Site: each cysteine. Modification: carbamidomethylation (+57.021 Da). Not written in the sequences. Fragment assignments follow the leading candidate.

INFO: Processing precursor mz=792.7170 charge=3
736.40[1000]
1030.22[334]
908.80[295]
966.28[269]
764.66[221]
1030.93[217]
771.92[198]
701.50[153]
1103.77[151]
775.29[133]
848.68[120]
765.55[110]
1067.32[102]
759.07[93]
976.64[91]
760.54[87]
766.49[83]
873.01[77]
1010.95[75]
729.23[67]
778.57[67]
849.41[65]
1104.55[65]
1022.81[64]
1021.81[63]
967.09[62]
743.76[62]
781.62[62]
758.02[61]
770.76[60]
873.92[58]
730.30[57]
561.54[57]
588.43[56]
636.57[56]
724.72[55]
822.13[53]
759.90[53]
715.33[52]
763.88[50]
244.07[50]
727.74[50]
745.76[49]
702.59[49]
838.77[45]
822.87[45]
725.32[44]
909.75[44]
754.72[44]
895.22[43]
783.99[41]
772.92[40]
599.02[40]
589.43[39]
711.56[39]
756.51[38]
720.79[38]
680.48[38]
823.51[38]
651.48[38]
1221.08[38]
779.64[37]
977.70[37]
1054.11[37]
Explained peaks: nothing assigned
Proposed peptides: no peptide assigned

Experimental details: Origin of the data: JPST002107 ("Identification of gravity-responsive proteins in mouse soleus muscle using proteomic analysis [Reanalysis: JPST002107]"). Sample source (organism): Mus musculus. Sample conditions: strain: C57BL/6J; material: soleus muscle; treatment: hypergravity. Cleaved with trypsin. Mass spectrometer: LTQ Orbitrap Elite. Low-resolution MS/MS; allow 0.5 m/z on fragment masses.